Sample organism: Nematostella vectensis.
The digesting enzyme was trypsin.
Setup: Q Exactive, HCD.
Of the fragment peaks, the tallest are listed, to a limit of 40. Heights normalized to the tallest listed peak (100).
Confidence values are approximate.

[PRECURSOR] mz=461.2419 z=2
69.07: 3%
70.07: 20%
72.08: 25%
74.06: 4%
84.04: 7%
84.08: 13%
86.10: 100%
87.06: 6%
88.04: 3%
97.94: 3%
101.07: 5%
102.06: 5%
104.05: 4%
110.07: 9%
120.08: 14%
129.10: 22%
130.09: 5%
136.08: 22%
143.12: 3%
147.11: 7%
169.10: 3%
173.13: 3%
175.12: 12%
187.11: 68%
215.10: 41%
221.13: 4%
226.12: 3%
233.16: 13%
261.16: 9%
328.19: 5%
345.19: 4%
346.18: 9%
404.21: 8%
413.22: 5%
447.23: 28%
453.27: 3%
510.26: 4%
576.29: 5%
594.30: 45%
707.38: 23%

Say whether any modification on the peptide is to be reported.
The answer is no.

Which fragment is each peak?
72.08 is immonium V, 74.06 is immonium T, 86.10 is immonium L/I, 87.06 is immonium N, 88.04 is a1, 120.08 is immonium F, 175.12 is y1, 187.11 is a2, 215.10 is b2, 233.16 is int. IF-CO, 261.16 is int. IF, 328.19 is b3, 345.19 is y6-H2O²⁺, 346.18 is y3, 447.23 is y4, 576.29 is y5-H2O, 594.30 is y5, 707.38 is y6

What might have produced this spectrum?
  DVIFTGNR - very high

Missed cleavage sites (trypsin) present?
None present.

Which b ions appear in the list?
b2 and b3.

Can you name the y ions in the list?
y1, y3, y4, y5 and y6.

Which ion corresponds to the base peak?
The ion observed at m/z 86.10 is immonium L/I. It represents the immonium ion of leucine or isoleucine.